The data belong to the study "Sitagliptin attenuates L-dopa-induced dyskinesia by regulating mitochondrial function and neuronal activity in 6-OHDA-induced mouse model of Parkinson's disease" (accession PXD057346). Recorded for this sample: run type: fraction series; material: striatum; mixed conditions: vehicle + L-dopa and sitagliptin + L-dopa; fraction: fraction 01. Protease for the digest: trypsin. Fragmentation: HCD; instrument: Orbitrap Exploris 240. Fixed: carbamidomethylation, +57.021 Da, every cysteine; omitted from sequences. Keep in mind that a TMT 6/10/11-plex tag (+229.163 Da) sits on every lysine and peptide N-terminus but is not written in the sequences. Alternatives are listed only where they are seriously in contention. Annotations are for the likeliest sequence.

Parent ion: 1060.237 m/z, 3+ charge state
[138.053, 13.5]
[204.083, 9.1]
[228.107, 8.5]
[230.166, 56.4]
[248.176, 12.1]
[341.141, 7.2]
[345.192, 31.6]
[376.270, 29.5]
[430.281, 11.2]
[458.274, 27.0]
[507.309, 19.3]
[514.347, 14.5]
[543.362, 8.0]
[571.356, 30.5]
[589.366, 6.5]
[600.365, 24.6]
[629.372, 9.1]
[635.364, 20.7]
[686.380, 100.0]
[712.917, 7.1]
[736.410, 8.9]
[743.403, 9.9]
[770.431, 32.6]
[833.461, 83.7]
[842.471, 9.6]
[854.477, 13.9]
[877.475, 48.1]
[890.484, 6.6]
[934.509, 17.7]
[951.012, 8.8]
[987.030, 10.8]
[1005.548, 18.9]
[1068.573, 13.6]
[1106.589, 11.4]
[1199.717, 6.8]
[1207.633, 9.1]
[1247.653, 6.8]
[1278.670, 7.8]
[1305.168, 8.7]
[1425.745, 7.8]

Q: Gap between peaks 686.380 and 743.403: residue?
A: Observed 57.023, residue mass 57.021, matched to glycine (G).

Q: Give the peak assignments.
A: 230.166 tag ion; 341.141 int(PQD); 345.192 b1; 376.270 y1; 430.281 a2; 458.274 b2; 507.309 y2; 514.347 int(GVK); 543.362 a3; 571.356 b3; 600.365 b7^2; 629.372 int(N[Deamidated]GVK); 635.364 y3; 686.380 b4; 712.917 b9^2; 736.410 y4; 743.403 b5; 770.431 b10^2; 833.461 y5; 842.471 b6; 877.475 b12^2; 934.509 y6; 951.012 b13^2; 1005.548 y7; 1106.589 y8; 1199.717 b7; 1207.633 y9; 1278.670 y10; 1425.745 y11

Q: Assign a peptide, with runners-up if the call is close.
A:
  DLLN[Deamidated]GVKPQDVDFATTATPTQMK, probability 99%

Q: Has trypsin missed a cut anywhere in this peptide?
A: Missed sites: 0.